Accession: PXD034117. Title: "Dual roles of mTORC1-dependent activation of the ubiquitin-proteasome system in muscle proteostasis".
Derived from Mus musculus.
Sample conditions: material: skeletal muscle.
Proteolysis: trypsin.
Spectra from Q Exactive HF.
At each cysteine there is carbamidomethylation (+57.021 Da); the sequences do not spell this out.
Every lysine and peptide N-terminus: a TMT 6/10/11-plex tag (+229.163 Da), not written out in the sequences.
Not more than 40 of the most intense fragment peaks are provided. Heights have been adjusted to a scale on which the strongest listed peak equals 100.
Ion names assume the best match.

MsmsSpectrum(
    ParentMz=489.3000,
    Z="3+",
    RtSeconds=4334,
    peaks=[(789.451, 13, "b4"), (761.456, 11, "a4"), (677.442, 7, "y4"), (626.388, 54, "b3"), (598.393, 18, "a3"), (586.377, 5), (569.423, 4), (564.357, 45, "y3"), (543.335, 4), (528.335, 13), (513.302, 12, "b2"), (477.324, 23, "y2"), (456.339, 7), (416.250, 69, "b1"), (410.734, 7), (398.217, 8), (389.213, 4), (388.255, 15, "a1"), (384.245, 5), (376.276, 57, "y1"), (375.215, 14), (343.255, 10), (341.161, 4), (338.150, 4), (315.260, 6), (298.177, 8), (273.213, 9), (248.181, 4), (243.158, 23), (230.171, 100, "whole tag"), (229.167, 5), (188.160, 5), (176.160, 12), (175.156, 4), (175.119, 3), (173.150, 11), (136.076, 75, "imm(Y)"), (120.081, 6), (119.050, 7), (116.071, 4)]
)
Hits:
1. WPLYLSTK (99%)
Modifications: only the fixed ones; Monoisotopic mass: 1464.8746 Da; Precursor mass error: +2.4 ppm; Matched intensity: 72%; Observed mass: 1464.878 Da